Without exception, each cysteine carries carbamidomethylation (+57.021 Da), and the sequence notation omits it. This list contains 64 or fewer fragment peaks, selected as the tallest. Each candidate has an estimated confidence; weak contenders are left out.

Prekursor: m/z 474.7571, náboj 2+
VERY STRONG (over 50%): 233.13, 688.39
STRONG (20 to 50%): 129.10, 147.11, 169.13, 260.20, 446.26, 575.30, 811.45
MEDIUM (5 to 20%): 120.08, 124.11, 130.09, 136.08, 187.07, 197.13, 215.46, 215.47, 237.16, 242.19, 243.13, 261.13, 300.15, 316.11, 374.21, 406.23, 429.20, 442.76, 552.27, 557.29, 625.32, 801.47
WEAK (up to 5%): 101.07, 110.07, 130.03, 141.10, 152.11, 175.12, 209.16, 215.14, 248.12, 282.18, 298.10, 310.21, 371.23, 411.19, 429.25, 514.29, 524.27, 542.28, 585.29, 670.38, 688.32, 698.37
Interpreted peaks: 147.11 (y1 +K) | 260.20 (y2 +L) | 446.26 (y4 +GE) | 575.30 (y5 +E) | 688.39 (y6 +L) | 801.47 (y7 +I) | 261.13 (b2 +M[+15.9949]I) | 374.21 (b3 +L) | 129.10 (y1-H2O) | 130.09 (y1-NH3) | 242.19 (y2-H2O) | 371.23 (y3-H2O) | 557.29 (y5-H2O) | 670.38 (y6-H2O) | 197.13 (b2-CH4SO) | 310.21 (b3-CH4SO) | 625.32 (b6-CH4SO) | 233.13 (a2) | 442.76 (parent-CH4SO^2) | 187.07 (int. EG) | 215.14 (int. LE-CO) | 243.13 (int. LE) | 298.10 (int. EGE-H2O) | 300.15 (int. LEG) | 316.11 (int. EGE) | 429.20 (int. LEGE)
Proposed peptide: M[+15.9949]ILEGELK
Match probability: 99%
Modifications: oxidation on M1
Calculated mass: 947.4998 Da
Error: -0.1 ppm
Intensity explained: 72%
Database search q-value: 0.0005
Source protein: Translation initiation factor IF-2 (infB, B9L6E4)
Stretches of unproven order: G5-E6

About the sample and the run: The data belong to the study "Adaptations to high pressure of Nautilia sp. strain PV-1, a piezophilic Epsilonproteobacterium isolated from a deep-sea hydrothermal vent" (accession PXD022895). Organism(s): Nautilia sp. PV-1. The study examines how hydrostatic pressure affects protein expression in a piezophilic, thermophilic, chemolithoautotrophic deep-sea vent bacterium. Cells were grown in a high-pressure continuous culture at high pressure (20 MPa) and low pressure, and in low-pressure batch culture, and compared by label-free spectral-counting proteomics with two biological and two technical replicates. Sample conditions: strain: PV-1; material: cells; genome: NZ_CP026530. Enzymatic digestion was performed using trypsin. Instrument for these spectra: Q Exactive HF.